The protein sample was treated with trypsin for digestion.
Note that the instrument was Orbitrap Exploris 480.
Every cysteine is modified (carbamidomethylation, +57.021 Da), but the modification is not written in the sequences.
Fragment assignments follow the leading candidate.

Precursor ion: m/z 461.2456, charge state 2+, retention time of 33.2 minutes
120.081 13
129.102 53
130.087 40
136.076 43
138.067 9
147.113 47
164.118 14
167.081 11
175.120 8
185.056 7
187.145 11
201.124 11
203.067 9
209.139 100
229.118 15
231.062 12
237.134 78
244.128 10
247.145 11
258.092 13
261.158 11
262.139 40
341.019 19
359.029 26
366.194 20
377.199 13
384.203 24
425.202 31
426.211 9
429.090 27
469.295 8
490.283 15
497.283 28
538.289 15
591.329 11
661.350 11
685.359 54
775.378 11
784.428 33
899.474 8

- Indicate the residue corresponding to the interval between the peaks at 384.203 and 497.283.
  The interval measures 113.080 and matches leucine or isoleucine (L/I), residue mass 113.084.

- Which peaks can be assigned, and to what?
  209.139: a2, 237.134: b2, 685.359: y5, 129.102: y1-H2O, 147.113: y1, 136.076: immonium Y, 262.139: y2, 130.087: y1-NH3, 784.428: y6, 425.202: y3, 497.283: b4, 384.203: b3, 366.194: b3-H2O, 538.289: y4, 120.081: immonium F, 261.158: FL internal, 775.378: b6, 247.145: VF internal, 244.128: y2-H2O, 469.295: a4

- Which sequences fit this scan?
  HVFLYDK
Est. probability: 0.99

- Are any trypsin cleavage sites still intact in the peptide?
  There are none.

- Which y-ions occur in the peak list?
  y1, y2, y3, y4, y5 and y6.